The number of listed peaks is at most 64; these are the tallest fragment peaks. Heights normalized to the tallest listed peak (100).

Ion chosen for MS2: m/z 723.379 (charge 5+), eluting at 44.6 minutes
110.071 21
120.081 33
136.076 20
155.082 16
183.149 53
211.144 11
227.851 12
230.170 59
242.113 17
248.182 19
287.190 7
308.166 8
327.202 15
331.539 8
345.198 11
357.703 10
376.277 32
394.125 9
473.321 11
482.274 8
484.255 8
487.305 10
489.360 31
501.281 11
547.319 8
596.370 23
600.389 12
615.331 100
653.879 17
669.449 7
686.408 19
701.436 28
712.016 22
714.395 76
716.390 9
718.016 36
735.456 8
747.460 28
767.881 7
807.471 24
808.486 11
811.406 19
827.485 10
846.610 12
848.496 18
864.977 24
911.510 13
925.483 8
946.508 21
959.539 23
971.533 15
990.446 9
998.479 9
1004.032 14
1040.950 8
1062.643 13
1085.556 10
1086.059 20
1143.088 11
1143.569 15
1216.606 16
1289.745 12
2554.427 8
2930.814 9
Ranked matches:
1. [TMT6plex]-N[Deamidated]GVNVISGPIFDYDYDGLHDTEDK[TMT6plex]IK[TMT6plex] [firm, 99%]
Mods: a TMT 6/10/11-plex tag on the N-terminus, deamidation on N1, a TMT 6/10/11-plex tag on K24 and a TMT 6/10/11-plex tag on K26; Chemical formula: C154[13C]12H253N34[15N]3O52; Explained intensity: 66%; Bond coverage: 18 of 25; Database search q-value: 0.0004; Observed mass: 3611.859 Da; Residues whose order the peaks leave open: G2-V3, S7-G8, P9-I10, G17-H19, T21-D23
Fragment ions: 376.277 = y1, 489.360 = y2, 846.610 = y3, 596.370 = y6^2+, 653.879 = y7^2+, 807.471 = y10^2+, 864.977 = y11^2+, 946.508 = y12^2+, 1004.032 = y13^2+, 1085.556 = y14^2+, 1143.088 = y15^2+, 1216.606 = y16^2+, 811.406 = y16^3+, 345.198 = b1, 501.281 = b3, 615.331 = b4, 714.395 = b5, 827.485 = b6, 971.533 = b8, 1289.745 = y7-NH3, 484.255 = b3-NH3, 686.408 = a5, 155.082 = int(GP), 183.149 = int(PI-CO), 211.144 = int(PI), 242.113 = int(SGP), 327.202 = int(NVI), 394.125 = int(DYD), 110.071 = imm H, 120.081 = imm F, 136.076 = imm Y, 230.170 = whole tag, 1086.059 = y14^2+ M+1

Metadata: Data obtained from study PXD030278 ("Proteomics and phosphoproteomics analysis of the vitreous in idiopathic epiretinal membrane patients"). The sample originates from Homo sapiens. Sample details: material: vitreous humor. Digestion of the proteins employed trypsin. Measured on Orbitrap Exploris 480 (HCD).